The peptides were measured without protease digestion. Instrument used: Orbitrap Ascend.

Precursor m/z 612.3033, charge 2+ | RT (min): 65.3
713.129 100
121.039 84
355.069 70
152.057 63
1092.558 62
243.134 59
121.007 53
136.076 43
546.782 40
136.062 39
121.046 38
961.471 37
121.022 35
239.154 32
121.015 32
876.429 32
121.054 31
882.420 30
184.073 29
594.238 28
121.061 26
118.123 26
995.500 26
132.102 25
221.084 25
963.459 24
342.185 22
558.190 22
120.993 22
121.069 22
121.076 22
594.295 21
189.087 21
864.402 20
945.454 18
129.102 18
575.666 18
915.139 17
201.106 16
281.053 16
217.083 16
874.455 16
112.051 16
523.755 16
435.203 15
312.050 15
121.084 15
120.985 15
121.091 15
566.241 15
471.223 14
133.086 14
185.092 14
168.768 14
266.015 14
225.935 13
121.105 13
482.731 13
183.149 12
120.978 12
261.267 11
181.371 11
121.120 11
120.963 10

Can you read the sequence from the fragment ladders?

The uncharged mass of the precursor at m/z 612.3033 (2+) is 1222.592 Da.

y series, read from the C-terminus, starting from water plus a proton (19.018):
y1 132.102: +113.084 = L/I
y? 882.420: +750.318 = a stretch that the mass alone does not identify
y? 995.500: +113.080 = L/I
y? 1092.558: +97.058 = P
From: last y ion; to: whole peptide (MH+); difference: 131.04 = M

b series, N-terminal end first, starting from the mass of a proton (1.007):
b? 342.185: +341.178 = a stretch that the mass alone does not identify
b? 876.429: +534.244 = a stretch that the mass alone does not identify
b? 963.459: +87.030 = S
Going from the last b ion to the whole peptide (MH+ minus water): 242.13 = maybe E + L/I, or K + N; order not shown

Between the cleavages of b 963.459 and y 132.102, by the precursor mass: 129.05 = E

Combined: MPL[534.244]SEL. These steps give only the mass of each gap. Read L as L or I.

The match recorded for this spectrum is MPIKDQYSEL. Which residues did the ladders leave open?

Gap 534.244 -> KDQY (534.244)
Peptide mass: 1222.590 Da (calculated).

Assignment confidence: firm
Peaks accounted for:
132.102,y1
136.076,imm Y
201.106,a2
243.134,y2-H2O
342.185,b3
546.782,y9++
864.402,y7-H2O
876.429,b7
882.420,y7
945.454,b8-H2O
963.459,b8
995.500,y8
1092.558,y9